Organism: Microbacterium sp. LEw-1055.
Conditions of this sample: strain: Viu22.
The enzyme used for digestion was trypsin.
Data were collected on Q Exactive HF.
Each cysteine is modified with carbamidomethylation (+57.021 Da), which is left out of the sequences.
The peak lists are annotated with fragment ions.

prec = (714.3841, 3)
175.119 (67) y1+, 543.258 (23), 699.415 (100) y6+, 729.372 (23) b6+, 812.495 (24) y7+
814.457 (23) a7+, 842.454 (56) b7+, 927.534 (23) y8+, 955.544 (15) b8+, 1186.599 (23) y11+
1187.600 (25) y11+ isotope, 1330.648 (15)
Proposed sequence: RIAWDSLIGSDDLPNTIVR
Probability correct: 90%
Formula: C94H153N27O30 | Precursor error: +1.3 ppm | Share of listed intensity explained: 91% | Bonds covered: 7 of 18 | Observed mass: 2140.130 Da | Order not fixed by the main ion series: R1-S6, G9-D11, P14-V18